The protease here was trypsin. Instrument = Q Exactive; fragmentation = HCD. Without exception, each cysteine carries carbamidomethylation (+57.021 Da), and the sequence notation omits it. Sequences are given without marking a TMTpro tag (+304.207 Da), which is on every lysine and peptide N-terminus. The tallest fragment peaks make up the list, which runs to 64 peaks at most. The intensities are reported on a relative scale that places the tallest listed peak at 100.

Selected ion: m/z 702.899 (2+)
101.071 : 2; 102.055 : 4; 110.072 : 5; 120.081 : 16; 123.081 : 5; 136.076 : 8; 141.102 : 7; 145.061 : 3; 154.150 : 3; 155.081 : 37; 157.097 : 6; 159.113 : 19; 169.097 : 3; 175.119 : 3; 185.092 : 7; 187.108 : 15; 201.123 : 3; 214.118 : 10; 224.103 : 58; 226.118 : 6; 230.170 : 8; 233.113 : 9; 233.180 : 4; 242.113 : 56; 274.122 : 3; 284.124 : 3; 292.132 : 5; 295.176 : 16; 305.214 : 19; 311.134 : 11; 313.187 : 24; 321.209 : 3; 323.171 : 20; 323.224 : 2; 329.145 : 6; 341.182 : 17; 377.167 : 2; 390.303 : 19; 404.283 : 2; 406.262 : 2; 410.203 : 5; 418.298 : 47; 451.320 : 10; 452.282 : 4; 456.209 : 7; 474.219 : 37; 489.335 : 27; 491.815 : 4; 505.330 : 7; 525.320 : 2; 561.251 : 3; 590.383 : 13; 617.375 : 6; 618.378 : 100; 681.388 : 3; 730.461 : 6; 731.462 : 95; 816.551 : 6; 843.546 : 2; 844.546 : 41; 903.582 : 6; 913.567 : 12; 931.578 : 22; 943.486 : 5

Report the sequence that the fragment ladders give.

The neutral mass of the precursor (m/z 702.899, 2+) is 1403.783 Da.

y ions in order from the C-terminus, measured from water plus a proton (19.018):
y2 233.113: +214.095 = a gap that may be D + V (this step gives no order)
y4 377.167: +144.054 = a gap that may be G + S (this step gives no order)
y5 474.219: +97.052 = P
y6 561.251: +87.032 = S
Step from the last y ion to MH+: 843.54 = a gap, left open

b ions: N-terminus first, starting mass one proton (1.007):
b1 418.298: +417.291 = L/I with the terminal +304.21
b2 489.335: +71.037 = A
b3 618.378: +129.043 = E
b4 731.462: +113.084 = L/I
b5 844.546: +113.084 = L/I
b6 931.578: +87.032 = S

So far the sequence reads LAELLSP[144.054][214.095], with masses in place of the unread parts. Read L as L or I.

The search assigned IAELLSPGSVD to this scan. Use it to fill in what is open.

The gap of 144.054 is GS, calculated 144.053.
The gap of 214.095 is VD, calculated 214.095.
Total: 1403.783 Da calculated, 1403.783 Da from the precursor.

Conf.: confident, 99%
Annotated peaks: y2 +VD = 233.113, y4 +GS = 377.167, y5 +P = 474.219, y6 +S = 561.251, b1 +I = 418.298, b2 +A = 489.335, b3 +E = 618.378, b4 +L = 731.462, b5 +L = 844.546, b6 +S = 931.578, y5-H2O = 456.209, b6-H2O = 913.567, a1 = 390.303, a3 = 590.383, a5 = 816.551, a6 = 903.582, int. GS = 145.061, int. PG = 155.081, int. SP-CO = 157.097, int. SV-CO = 159.113, int. SV-H2O = 169.097, int. SP = 185.092, int. SV = 187.108, int. LS = 201.123, int. SPG-H2O = 224.103, int. SPG = 242.113, int. SPGS = 329.145, int. PGSV = 341.182, immonium E = 102.055, cleaved tag = 305.214